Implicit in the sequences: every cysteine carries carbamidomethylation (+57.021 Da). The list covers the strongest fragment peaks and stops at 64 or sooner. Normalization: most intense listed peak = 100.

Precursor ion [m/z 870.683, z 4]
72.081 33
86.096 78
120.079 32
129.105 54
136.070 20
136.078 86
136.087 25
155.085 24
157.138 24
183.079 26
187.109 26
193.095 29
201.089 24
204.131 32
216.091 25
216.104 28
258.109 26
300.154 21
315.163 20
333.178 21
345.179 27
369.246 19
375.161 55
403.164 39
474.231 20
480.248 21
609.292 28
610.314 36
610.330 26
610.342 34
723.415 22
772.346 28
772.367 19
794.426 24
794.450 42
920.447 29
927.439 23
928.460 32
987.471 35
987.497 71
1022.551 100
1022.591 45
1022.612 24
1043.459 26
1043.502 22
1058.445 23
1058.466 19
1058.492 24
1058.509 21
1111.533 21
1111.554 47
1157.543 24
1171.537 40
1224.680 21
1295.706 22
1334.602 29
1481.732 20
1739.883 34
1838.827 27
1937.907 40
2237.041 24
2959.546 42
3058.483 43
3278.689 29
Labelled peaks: imm Y = 136.078; imm L/I = 86.096; y27^3+ = 987.497; b11-H2O = 1111.554; b4-H2O = 403.164; imm V = 72.081; y2 = 204.131; imm F = 120.079; y11 = 1334.602; y5 = 609.292; y6 = 772.346; internal PGRDIA = 610.330; y2-NH3 = 187.109; b3 = 258.109; y9 = 1043.459; b2-H2O = 183.079; b2 = 201.089; b9-H2O = 927.439; y3 = 333.178; b10 = 1058.509; internal DIA = 300.154; y4 = 480.248; y3-H2O = 315.163
Leading candidate: EAGYVPGRDIALALDVAASEFYKDGVYEFEGK [0.90]
Molecular formula: C159H235N37O51
Monoisotopic mass: 3478.6933 Da
Intensity explained: 38%
Cleavages seen: 11 of 31
Source protein: Enolase (eno, A0A423V6L4)
Location: 228-259

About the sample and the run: Species: Streptomyces globisporus. Proteins were cut into peptides with trypsin. MS/MS acquired on TripleTOF 5600.